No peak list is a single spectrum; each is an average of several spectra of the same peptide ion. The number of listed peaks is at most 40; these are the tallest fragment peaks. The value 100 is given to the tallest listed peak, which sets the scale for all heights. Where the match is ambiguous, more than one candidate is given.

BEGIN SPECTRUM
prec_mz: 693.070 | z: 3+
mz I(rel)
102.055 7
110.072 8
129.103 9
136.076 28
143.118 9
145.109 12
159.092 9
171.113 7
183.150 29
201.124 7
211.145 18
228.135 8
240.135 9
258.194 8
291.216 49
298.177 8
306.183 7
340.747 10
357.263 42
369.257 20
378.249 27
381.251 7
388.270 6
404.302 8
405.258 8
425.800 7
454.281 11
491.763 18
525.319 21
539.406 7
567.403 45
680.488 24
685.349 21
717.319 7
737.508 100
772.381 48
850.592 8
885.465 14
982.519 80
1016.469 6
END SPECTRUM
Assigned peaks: {"291.22": "y1", "378.25": "y2", "525.32": "y3", "685.35": "y4", "772.38": "y5", "885.47": "y6", "982.52": "y7", "491.76": "y7^2", "258.19": "b1", "357.26": "b2", "567.40": "b4", "680.49": "b5", "737.51": "b6", "850.59": "b7", "539.41": "a4", "143.12": "internal LG-CO", "171.11": "internal LG", "183.15": "internal PL-CO", "201.12": "internal LS", "211.15": "internal PL", "298.18": "internal PLS", "381.25": "internal PLLG", "145.11": "tag ion"}
Putative peptide: (itraq4)-LVPLLGLSSAPLSC(cam)FSK(itraq4) (99%)
Modifications: an iTRAQ 4-plex tag on the N-terminus, carbamidomethylation on C14 and an iTRAQ 4-plex tag on K17; Share of listed intensity explained: 78%; Stretches of unproven order: P3-L4, S8-A10

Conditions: The sample is from Plasmodium falciparum. Fragmentation = HCD.